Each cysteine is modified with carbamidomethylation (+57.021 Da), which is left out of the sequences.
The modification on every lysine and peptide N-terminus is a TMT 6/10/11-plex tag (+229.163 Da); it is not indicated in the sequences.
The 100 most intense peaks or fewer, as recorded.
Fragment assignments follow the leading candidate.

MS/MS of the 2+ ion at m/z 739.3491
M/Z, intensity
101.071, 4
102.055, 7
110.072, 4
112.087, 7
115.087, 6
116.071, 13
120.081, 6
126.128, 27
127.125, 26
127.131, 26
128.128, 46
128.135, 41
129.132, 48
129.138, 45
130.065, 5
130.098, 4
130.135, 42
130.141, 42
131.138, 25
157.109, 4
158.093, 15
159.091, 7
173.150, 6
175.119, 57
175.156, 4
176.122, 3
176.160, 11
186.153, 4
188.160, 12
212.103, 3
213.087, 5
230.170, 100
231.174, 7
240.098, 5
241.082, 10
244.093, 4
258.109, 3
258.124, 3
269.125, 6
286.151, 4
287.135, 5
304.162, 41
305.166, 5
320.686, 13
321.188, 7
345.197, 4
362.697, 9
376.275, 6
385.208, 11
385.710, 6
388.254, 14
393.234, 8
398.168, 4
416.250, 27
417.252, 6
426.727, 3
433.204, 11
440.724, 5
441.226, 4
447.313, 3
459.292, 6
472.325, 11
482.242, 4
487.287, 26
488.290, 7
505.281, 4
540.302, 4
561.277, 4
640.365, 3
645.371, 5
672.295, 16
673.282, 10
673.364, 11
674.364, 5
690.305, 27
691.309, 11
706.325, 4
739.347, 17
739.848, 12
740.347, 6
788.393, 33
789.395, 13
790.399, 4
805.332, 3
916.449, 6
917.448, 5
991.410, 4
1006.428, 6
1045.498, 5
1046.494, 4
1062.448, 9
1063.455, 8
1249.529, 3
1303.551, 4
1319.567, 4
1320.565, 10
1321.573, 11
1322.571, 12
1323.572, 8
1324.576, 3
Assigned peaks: y1 at 175.119, y2 at 304.162, y3 at 433.204, y5 at 690.305, y6 at 805.332, y7 at 991.410, y8 at 1062.448, b1 at 416.250, b2 at 487.287, b3 at 673.364, b4 at 788.393, b5 at 916.449, b6 at 1045.498, y1-18 at 157.109, y1-17 at 158.093, y2-18 at 286.151, y2-17 at 287.135, y5-18 at 672.295, y5-17 at 673.282, a1 at 388.254, a2 at 459.292, a3 at 645.371, prec^2 at 739.347, int(QE-18) at 240.098, int(DQ) at 244.093, int(QE) at 258.109, int(AW) at 258.124, imm(Q) at 101.071, imm(E) at 102.055, imm(R-17) at 112.087, imm(W) at 159.091, tag ion at 230.170, reporter ion at 126.128, reporter ion at 127.125, reporter ion at 127.131, reporter ion at 128.128, reporter ion at 128.135, reporter ion at 129.132, reporter ion at 129.138, reporter ion at 130.135, reporter ion at 130.141, reporter ion at 131.138, y1 13C at 176.122, tag ion 13C at 231.174, y2 13C at 305.166, b1 13C at 417.252, b2 13C at 488.290, b3 13C at 674.364, y5 13C at 691.309, prec^2 13C at 739.848, prec^2 13C2 at 740.347, b4 13C at 789.395, b4 13C2 at 790.399, b5 13C at 917.448, b6 13C at 1046.494, y8 13C at 1063.455
Candidate: WAWDQEEER
Confidence in the match: 99%
Not ruled out: none close
Calculated mass: 1476.6836 Da | Precursor error: -0.0 ppm | Intensity explained: 78% | Cleavages seen: 8 of 8 | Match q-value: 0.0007 | Taxon: Mus musculus | Measured neutral mass: 1476.684 Da | Residues whose order the peaks leave open: none

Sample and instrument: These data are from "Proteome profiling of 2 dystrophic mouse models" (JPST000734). Organism(s): Mus musculus. Sample details: strain: C57BL/6 background; material: tibialis anterior muscle; health: mixed: healthy and Duchenne muscular dystrophy models; time: 16 weeks of age; multiplexed genotypes: wild type, mdx, mdx52 (3 mice each); fraction: IEF fraction 19. The sample was digested using trypsin. Mass spectrometer Q Exactive, fragmentation HCD.